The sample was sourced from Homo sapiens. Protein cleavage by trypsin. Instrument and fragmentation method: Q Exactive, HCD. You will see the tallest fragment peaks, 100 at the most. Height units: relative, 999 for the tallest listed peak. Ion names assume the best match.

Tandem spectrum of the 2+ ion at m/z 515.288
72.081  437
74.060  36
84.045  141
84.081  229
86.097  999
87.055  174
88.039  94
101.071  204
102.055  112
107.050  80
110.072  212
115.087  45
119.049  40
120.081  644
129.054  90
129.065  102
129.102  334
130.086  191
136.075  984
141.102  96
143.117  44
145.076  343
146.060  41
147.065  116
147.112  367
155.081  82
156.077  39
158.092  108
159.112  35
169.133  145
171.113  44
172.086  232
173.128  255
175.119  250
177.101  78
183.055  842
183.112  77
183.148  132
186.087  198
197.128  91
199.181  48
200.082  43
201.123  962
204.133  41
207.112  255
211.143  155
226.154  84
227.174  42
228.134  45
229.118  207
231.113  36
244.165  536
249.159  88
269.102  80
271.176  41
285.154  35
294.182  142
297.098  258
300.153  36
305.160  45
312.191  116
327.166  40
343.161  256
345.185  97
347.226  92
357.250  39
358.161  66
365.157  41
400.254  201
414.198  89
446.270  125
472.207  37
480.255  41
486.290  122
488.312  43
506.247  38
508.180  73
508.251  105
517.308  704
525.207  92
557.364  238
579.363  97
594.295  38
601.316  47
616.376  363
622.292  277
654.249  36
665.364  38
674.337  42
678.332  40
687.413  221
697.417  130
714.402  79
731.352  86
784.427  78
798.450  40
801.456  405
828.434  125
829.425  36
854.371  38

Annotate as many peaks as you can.
175.119 -> y1 +R, 446.270 -> y4 +ASL, 517.308 -> y5 +A, 616.376 -> y6 +V, 687.413 -> y7 +A, 801.456 -> y8 +N, 229.118 -> b2 +DI, 343.161 -> b3 +N, 414.198 -> b4 +A, 158.092 -> y1-NH3, 271.176 -> y2-NH3, 784.427 -> y8-NH3, 88.039 -> a1, 201.123 -> a2, 285.154 -> internal-NAV, 72.081 -> imm(V), 86.097 -> imm(L/I), 87.055 -> imm(N)

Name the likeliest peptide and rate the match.
DINAVAASLR
Probability: 0.99

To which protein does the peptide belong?
eIF5-mimic protein 2 (BZW1, Q7L1Q6), residues 198 to 207.